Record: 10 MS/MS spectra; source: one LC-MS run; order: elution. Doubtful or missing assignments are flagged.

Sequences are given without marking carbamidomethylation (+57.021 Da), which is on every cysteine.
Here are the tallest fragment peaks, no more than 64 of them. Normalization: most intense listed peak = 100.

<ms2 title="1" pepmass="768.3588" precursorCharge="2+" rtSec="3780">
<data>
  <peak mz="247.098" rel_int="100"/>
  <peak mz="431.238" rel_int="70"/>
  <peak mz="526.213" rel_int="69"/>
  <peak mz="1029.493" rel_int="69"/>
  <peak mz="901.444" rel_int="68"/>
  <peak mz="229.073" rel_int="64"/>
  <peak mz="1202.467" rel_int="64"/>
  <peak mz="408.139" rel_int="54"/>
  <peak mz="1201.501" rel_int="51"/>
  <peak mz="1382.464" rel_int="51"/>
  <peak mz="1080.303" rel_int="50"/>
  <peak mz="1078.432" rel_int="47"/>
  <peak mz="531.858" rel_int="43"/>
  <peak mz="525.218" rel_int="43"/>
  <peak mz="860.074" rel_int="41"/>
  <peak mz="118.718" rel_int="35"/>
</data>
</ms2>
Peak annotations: 431.238 (y4) | 901.444 (y8) | 1029.493 (y9) | 408.139 (b3)
Ranked matches:
- YEDVQENQVAANR 90%
Calculated monoisotopic mass: 1534.7012 Da
Share of listed intensity explained: 28%
Order taken from the database: Y1-D3, E6-V9, A10-R13

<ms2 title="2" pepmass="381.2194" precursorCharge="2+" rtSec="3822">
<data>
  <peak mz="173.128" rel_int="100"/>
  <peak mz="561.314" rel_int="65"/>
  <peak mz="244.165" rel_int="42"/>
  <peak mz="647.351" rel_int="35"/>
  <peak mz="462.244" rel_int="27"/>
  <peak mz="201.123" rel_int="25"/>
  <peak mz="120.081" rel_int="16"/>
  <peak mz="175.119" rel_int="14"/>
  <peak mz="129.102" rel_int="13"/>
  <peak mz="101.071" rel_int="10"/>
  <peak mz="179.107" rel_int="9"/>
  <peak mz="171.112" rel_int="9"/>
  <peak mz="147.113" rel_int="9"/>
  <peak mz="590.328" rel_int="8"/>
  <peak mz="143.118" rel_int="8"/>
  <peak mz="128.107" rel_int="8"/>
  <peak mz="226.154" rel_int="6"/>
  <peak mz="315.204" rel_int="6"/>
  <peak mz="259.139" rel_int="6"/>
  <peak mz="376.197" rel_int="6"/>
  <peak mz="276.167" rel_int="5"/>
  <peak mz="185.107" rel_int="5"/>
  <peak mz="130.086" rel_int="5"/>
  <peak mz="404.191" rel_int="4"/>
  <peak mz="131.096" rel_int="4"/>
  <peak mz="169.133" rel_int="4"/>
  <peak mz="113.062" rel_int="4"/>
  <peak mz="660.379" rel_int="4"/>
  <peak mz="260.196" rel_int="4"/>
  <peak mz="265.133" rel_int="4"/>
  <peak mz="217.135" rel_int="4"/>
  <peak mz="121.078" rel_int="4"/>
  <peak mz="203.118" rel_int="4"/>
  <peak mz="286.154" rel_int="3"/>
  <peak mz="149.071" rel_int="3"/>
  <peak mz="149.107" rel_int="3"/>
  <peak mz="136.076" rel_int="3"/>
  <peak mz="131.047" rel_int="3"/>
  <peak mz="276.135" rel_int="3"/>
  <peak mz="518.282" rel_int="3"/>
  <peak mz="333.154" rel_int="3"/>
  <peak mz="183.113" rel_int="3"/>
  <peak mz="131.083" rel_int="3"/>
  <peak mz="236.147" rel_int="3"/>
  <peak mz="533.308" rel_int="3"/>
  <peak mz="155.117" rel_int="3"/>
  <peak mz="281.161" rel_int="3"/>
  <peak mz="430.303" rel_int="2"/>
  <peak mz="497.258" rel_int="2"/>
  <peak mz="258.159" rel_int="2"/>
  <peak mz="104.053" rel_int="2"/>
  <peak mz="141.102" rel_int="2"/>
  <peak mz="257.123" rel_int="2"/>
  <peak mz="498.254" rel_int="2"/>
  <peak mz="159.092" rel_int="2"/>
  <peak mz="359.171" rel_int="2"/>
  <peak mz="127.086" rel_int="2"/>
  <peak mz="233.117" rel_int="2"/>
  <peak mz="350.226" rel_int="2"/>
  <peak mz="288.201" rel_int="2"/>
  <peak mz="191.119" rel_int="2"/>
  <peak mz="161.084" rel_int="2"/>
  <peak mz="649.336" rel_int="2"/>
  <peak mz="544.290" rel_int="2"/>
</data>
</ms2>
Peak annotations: 147.113 (y1) | 315.204 (y3) | 462.244 (y4) | 561.314 (y5) | 281.161 (y5²⁺) | 660.379 (y6) | 201.123 (b2) | 544.290 (b5) | 129.102 (y1-H2O) | 130.086 (y1-NH3) | 183.113 (b2-H2O) | 173.128 (a2) | 104.053 (immonium M)
Ranked matches:
- TVVM(+15.99)PAK 90%
Calculated monoisotopic mass: 760.4153 Da
Share of listed intensity explained: 48%
Order taken from the database: none

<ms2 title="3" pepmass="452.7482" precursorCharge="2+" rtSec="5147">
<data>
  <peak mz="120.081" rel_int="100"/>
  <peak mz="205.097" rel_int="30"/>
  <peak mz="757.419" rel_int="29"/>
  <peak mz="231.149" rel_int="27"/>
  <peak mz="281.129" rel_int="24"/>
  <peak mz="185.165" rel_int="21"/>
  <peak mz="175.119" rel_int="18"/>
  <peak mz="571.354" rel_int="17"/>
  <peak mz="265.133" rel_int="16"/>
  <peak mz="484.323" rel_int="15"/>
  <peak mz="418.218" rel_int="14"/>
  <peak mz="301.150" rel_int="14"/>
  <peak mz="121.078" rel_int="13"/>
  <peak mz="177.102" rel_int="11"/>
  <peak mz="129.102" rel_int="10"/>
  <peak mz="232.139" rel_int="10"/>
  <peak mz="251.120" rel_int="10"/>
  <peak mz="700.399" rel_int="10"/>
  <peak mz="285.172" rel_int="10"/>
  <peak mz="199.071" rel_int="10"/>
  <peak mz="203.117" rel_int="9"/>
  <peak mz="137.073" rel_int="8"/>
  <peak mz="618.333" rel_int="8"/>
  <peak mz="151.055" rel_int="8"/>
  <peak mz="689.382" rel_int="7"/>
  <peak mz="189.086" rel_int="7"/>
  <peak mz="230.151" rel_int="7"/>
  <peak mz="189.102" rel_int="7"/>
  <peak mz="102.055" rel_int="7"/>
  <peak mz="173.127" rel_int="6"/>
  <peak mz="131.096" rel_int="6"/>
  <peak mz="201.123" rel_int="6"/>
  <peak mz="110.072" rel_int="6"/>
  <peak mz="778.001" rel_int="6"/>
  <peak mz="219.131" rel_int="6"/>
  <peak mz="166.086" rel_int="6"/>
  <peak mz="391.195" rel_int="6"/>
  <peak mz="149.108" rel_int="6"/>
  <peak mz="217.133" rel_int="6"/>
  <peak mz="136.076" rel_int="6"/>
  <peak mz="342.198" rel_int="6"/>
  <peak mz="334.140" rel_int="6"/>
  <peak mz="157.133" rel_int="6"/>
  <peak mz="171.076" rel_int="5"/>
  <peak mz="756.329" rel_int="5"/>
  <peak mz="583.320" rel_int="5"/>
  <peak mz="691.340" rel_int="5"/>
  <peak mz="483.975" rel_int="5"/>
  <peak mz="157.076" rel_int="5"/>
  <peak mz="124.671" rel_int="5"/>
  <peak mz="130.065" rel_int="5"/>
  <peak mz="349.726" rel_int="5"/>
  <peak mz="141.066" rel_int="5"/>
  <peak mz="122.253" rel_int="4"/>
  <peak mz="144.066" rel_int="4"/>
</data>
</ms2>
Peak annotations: 175.119 (y1) | 484.323 (y4) | 571.354 (y5) | 700.399 (y6) | 757.419 (y7) | 205.097 (b2) | 334.140 (b3) | 177.102 (a2) | 102.055 (immonium E) | 120.081 (immonium F)
Ranked matches:
- FGESPVLR 99%
Calculated monoisotopic mass: 903.4814 Da
Share of listed intensity explained: 39%
Order taken from the database: P5-L7

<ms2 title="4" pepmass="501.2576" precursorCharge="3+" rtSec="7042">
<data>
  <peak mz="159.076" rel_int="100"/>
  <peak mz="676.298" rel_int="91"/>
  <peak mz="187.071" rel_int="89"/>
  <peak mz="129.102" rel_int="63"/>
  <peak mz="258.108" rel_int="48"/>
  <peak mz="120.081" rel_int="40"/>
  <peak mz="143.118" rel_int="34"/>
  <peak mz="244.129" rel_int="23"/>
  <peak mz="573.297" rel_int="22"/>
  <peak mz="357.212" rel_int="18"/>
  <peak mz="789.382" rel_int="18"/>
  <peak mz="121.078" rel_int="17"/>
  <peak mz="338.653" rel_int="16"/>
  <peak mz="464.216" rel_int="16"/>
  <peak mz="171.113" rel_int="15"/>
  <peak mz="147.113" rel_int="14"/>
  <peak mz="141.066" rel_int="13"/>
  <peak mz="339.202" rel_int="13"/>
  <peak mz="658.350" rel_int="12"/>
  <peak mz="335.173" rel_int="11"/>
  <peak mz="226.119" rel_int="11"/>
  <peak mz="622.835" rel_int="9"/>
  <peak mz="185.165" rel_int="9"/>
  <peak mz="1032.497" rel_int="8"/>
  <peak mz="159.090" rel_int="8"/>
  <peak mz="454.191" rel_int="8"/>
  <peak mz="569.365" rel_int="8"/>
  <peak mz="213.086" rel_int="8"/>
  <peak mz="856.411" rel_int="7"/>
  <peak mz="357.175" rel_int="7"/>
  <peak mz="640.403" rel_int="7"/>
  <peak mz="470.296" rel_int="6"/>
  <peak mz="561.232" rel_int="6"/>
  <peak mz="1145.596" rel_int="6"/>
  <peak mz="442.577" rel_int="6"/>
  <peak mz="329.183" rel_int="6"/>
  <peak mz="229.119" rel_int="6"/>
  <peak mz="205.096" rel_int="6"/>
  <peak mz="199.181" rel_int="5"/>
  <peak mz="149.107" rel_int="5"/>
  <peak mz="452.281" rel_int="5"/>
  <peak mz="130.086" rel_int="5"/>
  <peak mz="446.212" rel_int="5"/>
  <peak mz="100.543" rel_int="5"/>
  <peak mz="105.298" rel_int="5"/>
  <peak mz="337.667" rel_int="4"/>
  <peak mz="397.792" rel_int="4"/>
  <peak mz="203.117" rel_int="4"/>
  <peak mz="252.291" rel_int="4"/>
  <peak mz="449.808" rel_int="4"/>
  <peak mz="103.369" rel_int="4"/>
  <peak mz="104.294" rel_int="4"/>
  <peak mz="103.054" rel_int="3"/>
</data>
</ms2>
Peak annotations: 147.113 (y1) | 335.173 (y3) | 464.216 (y4) | 676.298 (y6) | 338.653 (y6²⁺) | 789.382 (y7) | 1032.497 (y9) | 1145.596 (y10) | 573.297 (y10²⁺) | 622.835 (y11²⁺) | 658.350 (y12²⁺) | 187.071 (b2) | 258.108 (b3) | 357.175 (b4) | 129.102 (y1-H2O) | 130.086 (y1-NH3) | 446.212 (y4-H2O) | 561.232 (y5-H2O) | 159.076 (a2) | 329.183 (a4) | 143.118 (int AV-CO) | 171.113 (int AV) | 213.086 (int PD) | 229.119 (int LD) | 244.129 (int DK) | 357.212 (int LDK) | 470.296 (int LDKI)
Ranked matches:
- DAAVLDKIPDEGMK 99%
Calculated monoisotopic mass: 1500.7494 Da
Share of listed intensity explained: 76%
Order taken from the database: D1-A2, D6-K7, P9-D10, G12-M13

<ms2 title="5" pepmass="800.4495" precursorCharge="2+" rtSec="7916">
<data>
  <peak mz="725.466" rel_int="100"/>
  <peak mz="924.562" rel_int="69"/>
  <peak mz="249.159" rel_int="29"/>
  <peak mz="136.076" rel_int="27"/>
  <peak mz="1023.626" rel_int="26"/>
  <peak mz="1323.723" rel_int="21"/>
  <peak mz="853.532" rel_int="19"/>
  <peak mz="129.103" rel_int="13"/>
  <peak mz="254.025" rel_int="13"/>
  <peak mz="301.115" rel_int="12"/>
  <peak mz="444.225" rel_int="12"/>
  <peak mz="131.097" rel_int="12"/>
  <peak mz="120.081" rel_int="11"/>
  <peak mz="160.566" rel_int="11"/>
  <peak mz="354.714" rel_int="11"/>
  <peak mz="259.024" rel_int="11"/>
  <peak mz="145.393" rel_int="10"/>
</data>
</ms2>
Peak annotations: 725.466 (y7) | 853.532 (y8) | 924.562 (y9) | 1023.626 (y10) | 1323.723 (y13) | 249.159 (a2) | 301.115 (int GDQ) | 136.076 (immonium Y)
Ranked matches:
- IYGDQVAQPGAIIVR 90%
Calculated monoisotopic mass: 1598.8780 Da
Share of listed intensity explained: 75%
Order taken from the database: I1-Y2, G3-Q5, P9-R15

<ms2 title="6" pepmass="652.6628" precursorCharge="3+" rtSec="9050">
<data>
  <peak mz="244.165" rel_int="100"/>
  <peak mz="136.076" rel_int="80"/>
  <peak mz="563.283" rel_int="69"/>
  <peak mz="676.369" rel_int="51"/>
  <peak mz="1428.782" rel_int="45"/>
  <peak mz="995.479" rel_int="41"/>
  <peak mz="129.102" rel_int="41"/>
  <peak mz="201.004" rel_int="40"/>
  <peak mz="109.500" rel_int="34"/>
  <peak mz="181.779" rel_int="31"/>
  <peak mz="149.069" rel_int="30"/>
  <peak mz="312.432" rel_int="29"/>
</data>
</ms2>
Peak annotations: 244.165 (y2) | 563.283 (y5) | 676.369 (y6) | 995.479 (b8) | 129.102 (y1-H2O) | 136.076 (immonium Y)
Ranked matches:
- KFDNVLYDGEVIGFDPK 90%
Calculated monoisotopic mass: 1954.9676 Da
Share of listed intensity explained: 65%
Order taken from the database: K1-D8, G9-V11, G13-D15, P16-K17

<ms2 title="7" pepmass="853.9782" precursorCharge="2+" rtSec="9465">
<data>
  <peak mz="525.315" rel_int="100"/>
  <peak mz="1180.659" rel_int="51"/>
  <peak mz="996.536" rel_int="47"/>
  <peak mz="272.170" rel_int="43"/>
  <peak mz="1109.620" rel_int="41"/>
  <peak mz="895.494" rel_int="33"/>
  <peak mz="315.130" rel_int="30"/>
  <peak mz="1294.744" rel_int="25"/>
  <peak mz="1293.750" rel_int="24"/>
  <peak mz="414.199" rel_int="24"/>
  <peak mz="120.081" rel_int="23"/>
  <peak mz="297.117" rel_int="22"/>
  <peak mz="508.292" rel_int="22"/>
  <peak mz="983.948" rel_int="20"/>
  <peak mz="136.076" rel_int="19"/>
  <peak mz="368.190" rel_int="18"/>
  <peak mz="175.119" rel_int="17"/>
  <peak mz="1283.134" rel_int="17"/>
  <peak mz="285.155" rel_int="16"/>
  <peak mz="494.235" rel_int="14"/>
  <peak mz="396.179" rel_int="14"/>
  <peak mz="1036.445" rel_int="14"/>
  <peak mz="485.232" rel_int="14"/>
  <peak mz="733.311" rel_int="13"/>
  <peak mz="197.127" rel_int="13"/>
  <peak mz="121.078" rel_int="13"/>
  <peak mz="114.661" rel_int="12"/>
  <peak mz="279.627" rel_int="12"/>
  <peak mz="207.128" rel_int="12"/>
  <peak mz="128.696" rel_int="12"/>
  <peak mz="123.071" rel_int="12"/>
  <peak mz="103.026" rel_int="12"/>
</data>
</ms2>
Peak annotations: 175.119 (y1) | 525.315 (y5) | 895.494 (y9) | 996.536 (y10) | 1109.620 (y11) | 1180.659 (y12) | 1293.750 (y13) | 315.130 (b4) | 414.199 (b5) | 508.292 (y5-NH3) | 297.117 (b4-H2O) | 285.155 (int GGAV) | 1294.744 (y13 M+1)
Ranked matches:
- EGGAVIALTGALEPPGVR 90%
Calculated monoisotopic mass: 1705.9363 Da
Share of listed intensity explained: 60%
Order taken from the database: E1-A4, G10-E13, P14-V17

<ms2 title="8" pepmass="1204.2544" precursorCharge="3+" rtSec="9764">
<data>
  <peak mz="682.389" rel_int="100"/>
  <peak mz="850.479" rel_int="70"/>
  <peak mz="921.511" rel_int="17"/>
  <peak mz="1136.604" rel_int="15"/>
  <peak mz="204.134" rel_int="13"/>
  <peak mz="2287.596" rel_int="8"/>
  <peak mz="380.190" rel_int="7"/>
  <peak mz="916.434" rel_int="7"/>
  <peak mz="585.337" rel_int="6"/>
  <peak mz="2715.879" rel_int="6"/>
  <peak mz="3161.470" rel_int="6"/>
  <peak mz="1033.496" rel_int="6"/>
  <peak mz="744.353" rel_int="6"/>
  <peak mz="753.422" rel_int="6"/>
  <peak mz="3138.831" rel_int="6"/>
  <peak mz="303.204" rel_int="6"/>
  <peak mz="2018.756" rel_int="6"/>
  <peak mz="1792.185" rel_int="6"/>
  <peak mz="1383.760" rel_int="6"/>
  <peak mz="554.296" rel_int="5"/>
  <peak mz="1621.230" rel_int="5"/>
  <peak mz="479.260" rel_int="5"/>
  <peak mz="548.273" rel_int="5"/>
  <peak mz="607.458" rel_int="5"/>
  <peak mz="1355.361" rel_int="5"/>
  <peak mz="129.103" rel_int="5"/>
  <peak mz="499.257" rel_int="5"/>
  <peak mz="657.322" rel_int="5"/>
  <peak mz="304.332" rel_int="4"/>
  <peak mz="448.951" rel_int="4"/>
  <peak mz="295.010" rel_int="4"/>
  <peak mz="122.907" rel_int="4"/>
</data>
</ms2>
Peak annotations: 204.134 (y2) | 303.204 (y3) | 585.337 (y7) | 682.389 (y8) | 753.422 (y9) | 850.479 (y10) | 921.511 (y11) | 1136.604 (y13) | 129.103 (y1-H2O) | 499.257 (b6-H2O) | 657.322 (b8-H2O) | 744.353 (b9-H2O) | 916.434 (b11-H2O) | 380.190 (int PPGGA) | 479.260 (int PPGGAV)
Ranked matches:
- AGSTSLSASTAVTGDNFLATDCTFVNTAPAPPGGAVGK 60%

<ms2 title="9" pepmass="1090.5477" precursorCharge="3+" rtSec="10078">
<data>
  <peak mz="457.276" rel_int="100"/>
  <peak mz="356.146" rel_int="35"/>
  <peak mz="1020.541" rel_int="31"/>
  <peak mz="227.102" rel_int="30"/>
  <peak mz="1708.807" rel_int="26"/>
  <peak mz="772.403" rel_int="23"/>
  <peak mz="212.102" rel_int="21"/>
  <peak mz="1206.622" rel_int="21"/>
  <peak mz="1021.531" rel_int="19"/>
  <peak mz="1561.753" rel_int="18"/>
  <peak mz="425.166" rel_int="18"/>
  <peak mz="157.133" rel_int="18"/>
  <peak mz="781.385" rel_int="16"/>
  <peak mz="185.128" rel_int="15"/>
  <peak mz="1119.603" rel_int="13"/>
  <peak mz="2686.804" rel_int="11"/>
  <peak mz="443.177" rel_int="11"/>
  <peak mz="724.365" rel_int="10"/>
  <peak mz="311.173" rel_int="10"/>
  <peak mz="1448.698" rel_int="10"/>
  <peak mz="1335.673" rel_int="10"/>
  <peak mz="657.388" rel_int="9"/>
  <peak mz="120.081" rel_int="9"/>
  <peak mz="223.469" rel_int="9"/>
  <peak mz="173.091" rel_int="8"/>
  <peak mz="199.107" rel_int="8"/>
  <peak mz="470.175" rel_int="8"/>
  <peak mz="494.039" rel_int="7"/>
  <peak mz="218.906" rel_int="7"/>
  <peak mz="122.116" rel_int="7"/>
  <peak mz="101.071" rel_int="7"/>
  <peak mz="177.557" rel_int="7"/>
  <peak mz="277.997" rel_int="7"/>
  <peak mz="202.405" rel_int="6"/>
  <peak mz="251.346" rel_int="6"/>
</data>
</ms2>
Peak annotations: 457.276 (y4) | 657.388 (y6) | 772.403 (y7) | 1020.541 (y9) | 1119.603 (y10) | 1206.622 (y11) | 1335.673 (y12) | 1561.753 (y14) | 781.385 (y14²⁺) | 185.128 (b2) | 724.365 (b13²⁺) | 1708.807 (b15) | 157.133 (a2) | 199.107 (int PE-CO) | 212.102 (int NP) | 227.102 (int PE) | 356.146 (int PEE) | 443.177 (int PEES) | 101.071 (immonium Q) | 120.081 (immonium F)
Ranked matches:
- AIETGWLHPSINQFNPEESVTFDTVPNVK 90%
Calculated monoisotopic mass: 3268.6041 Da
Share of listed intensity explained: 76%
Order taken from the database: A1-I2, E3-Q13, F14-N15, P16-E17, T21-F22, T24-V25, P26-K29

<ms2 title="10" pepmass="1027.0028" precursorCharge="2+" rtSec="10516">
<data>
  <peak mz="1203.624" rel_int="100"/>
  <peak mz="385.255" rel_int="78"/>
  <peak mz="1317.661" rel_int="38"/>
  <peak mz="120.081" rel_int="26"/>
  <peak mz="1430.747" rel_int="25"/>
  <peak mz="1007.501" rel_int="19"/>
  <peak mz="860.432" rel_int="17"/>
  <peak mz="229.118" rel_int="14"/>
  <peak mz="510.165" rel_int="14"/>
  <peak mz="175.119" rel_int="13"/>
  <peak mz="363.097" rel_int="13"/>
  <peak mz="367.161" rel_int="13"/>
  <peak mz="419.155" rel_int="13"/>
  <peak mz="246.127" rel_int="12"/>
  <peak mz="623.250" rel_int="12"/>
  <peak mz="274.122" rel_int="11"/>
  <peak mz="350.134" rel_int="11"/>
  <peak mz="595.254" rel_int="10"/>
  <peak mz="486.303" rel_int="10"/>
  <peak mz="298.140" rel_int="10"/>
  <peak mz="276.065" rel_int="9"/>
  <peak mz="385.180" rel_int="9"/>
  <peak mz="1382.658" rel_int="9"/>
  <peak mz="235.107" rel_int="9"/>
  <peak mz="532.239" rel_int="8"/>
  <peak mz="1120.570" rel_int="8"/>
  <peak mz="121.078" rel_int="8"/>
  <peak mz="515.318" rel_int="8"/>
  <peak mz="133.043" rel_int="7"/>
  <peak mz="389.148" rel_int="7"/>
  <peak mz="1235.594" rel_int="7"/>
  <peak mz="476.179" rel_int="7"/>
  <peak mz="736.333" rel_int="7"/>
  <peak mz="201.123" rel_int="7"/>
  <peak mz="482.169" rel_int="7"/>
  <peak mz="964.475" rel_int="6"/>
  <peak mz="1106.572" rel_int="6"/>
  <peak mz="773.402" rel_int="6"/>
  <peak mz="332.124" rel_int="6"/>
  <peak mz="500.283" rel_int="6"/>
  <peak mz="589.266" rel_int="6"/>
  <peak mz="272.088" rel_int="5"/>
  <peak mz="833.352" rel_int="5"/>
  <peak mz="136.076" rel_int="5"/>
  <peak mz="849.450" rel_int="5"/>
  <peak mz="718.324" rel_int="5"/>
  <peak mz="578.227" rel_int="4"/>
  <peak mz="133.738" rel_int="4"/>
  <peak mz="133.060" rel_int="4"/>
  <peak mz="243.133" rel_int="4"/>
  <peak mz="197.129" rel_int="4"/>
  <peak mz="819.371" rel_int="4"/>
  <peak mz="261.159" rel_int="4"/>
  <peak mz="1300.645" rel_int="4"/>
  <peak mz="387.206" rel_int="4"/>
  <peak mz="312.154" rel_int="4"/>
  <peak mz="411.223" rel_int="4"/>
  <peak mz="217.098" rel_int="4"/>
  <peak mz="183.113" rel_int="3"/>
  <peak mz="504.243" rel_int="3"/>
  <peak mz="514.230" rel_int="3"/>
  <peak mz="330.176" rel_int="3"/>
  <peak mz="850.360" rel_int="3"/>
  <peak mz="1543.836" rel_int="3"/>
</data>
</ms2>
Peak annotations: 175.119 (y1) | 385.255 (y3) | 500.283 (y4) | 773.402 (y6) | 860.432 (y7) | 1007.501 (y8) | 1106.572 (y9) | 1203.624 (y10) | 1317.661 (y11) | 1430.747 (y12) | 1543.836 (y13) | 235.107 (b2) | 350.134 (b3) | 510.165 (b4) | 623.250 (b5) | 736.333 (b6) | 1300.645 (y11-NH3) | 217.098 (b2-H2O) | 332.124 (b3-H2O) | 718.324 (b6-H2O) | 833.352 (b7-NH3) | 482.169 (a4) | 595.254 (a5) | 197.129 (int PV) | 201.123 (int LD-CO) | 229.118 (int LD) | 246.127 (int CI-CO) | 274.122 (int CI) | 276.065 (int DC) | 363.097 (int SDC) | 387.206 (int CIL) | 389.148 (int DCI) | 476.179 (int SDCI) | 120.081 (immonium F) | 133.043 (immonium C(cam))
Ranked matches:
- FSDCILNPVFSCLDPIR 99%
Calculated monoisotopic mass: 2051.9809 Da
Share of listed intensity explained: 74%
Order taken from the database: F1-S2, C12-L13, P15-I16

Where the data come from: Source species: Physcomitrium patens. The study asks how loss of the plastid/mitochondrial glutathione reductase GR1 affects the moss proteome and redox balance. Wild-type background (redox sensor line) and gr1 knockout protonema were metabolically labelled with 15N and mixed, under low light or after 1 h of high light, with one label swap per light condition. 15N metabolic labelling of protonema, mill homogenisation, SDS extraction, FASP tryptic digestion; nanoLC C18 50 cm gradient on Q Exactive Plus, positive mode, top-12 HCD data-dependent acquisition. Experimental condition: material: protonema; treatment: low light; mixed genotypes: wild type background (plastid roGFP2 sensor line) and gr1 knockout. Protease: trypsin. Fragmented using HCD.